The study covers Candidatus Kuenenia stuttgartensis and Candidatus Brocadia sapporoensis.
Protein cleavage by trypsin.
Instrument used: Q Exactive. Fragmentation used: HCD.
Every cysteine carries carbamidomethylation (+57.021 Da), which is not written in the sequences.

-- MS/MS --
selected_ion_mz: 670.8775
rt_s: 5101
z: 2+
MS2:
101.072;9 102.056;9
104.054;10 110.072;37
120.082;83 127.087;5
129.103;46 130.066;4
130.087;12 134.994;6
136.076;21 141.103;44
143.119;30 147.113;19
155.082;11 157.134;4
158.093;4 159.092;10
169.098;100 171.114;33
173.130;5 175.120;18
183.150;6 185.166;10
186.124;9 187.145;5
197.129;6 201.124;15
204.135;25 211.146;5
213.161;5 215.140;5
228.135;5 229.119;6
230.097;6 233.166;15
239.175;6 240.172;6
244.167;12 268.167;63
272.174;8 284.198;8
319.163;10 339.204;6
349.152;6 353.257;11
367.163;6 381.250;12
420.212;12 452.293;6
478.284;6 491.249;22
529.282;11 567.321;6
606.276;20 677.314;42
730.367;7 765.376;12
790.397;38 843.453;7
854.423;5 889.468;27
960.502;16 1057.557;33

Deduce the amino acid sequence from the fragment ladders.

Precursor neutral mass is 1339.740 Da (m/z 670.8775, charge state 2+).

The y-ion series, read from the C-terminus, with a start of 19.018 (water plus a proton):
y1 147.113: +128.095 = K
y2 204.135: +57.022 = G
y3 319.163: +115.028 = D
y4 420.212: +101.049 = T
y5 491.249: +71.037 = A
y6 606.276: +115.027 = D
y7 677.314: +71.038 = A
y8 790.397: +113.083 = L/I
y9 889.468: +99.071 = V
y10 960.502: +71.034 = A
y11 1057.557: +97.055 = P
From the end of the y ladder to the whole peptide (MH+): 283.19 = unidentified residues

b series, reading in from the N-terminus, initial value a proton (1.007):
b2 171.114: +170.107 = a gap (could be A + V, or G + L/I, in either order)
b3 284.198: +113.084 = L/I
b4 381.250: +97.052 = P
b5 452.293: +71.043 = A

The steps fix <gap 170.107>LPAVLADATDGK, where a mass stands for residues that they leave open. L stands for leucine or isoleucine, which have the same mass.

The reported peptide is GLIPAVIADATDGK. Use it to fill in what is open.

- GL: calculated 170.106, observed 170.107
Total: 1339.735 Da calculated, 1339.740 Da from the precursor.

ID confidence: confident
Annotated peaks: {"129.103": "y1-H2O", "130.087": "y1-NH3", "143.119": "a2", "147.113": "y1", "171.114": "b2", "186.124": "y2-H2O", "204.135": "y2", "268.167": "internal-PAV", "284.198": "b3", "319.163": "y3", "353.257": "a4", "381.250": "b4", "420.212": "y4", "452.293": "b5", "491.249": "y5", "529.282": "y11²⁺", "606.276": "y6", "677.314": "y7", "790.397": "y8", "889.468": "y9", "960.502": "y10", "1057.557": "y11"}